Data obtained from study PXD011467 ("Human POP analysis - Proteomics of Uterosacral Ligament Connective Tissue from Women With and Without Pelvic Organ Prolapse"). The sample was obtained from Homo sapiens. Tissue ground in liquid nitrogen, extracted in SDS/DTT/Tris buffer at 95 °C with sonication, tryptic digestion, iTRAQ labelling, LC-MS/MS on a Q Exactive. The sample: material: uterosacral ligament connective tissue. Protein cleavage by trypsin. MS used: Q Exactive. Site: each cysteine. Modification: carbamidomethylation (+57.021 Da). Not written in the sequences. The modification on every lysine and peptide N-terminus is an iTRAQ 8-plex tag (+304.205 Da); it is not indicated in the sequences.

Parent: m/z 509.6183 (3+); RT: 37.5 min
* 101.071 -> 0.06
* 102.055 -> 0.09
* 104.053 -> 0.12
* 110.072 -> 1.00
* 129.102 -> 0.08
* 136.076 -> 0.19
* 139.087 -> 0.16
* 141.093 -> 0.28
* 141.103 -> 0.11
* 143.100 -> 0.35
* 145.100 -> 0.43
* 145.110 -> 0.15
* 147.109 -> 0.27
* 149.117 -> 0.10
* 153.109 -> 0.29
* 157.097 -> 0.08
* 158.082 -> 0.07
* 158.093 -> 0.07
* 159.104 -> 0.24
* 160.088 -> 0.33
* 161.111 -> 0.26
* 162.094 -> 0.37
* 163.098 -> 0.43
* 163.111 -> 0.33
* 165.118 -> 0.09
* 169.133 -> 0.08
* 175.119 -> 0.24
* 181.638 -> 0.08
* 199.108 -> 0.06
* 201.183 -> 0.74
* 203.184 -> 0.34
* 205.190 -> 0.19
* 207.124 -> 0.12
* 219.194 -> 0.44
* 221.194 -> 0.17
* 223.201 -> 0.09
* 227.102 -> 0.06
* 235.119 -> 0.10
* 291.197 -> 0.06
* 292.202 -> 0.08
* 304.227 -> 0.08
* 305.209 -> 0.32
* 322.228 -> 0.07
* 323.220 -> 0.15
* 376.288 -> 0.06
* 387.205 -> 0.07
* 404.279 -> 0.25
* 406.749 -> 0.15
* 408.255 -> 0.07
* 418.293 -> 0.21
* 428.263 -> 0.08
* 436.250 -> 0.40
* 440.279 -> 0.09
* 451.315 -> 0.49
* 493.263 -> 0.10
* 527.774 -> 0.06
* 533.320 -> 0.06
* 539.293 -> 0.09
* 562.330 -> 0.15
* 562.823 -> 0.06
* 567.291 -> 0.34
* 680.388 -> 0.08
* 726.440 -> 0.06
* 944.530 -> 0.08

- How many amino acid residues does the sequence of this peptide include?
  Length: 7 residues.

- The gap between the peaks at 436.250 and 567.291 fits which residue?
  Taking the difference yields 131.041, in agreement with methionine (M), residue mass 131.040.

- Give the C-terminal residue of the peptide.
  Lysine, i.e. K.

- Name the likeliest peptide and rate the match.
  MMPHFQK
Conf.: 85%

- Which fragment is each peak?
  imm(H) at 110.072, y1 at 451.315, b1 at 436.250, b2 at 567.291, imm(M) at 104.053, a2 at 539.293, a1 at 408.255, imm(Q) at 101.071, y3 at 726.440

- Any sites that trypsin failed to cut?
  No.

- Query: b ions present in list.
  b1 and b2.